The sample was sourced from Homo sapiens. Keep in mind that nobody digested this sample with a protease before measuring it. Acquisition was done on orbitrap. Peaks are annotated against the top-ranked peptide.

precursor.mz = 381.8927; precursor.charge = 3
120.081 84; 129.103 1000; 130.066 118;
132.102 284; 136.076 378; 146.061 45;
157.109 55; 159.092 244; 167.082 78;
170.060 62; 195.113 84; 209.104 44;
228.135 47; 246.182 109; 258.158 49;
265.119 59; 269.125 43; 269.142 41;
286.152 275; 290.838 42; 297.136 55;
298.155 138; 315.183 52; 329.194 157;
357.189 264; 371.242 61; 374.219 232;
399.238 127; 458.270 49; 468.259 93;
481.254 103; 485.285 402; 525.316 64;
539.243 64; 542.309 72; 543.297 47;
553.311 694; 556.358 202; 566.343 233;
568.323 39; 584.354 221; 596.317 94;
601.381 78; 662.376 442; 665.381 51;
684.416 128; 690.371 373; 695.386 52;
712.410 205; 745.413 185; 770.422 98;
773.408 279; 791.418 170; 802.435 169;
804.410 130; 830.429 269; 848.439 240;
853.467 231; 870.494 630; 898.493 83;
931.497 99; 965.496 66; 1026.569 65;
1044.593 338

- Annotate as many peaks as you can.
  y2+ at 246.18, b2+ at 286.15, b3+ at 357.19, b4+ at 485.29, b5+ at 584.35, b6+ at 712.41, b7+ at 898.49, y4-H2O+ at 542.31, y4-NH3+ at 543.30, b2-NH3+ at 269.13, b4-NH3+ at 468.26, b5-H2O+ at 566.34, b6-NH3+ at 695.39, a2+ at 258.16, a3+ at 329.19, a5+ at 556.36, a6+ at 684.42, a7+ at 870.49, imm. W at 159.09

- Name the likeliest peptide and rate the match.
  #1 REAKVQWKV (prob. 99%)

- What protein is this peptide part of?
  Immunoglobulin kappa constant (IGKC, P01834), residues 35 to 43; number of other genes with the same peptide: 1.

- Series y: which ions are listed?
  y2.

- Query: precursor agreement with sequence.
  The m/z should be 381.8926 in theory, so the error is +0.2 ppm.

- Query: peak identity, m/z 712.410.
  m/z 712.410 is assigned as b6+, that is, the first 6 residues (REAKVQ), charge 1+.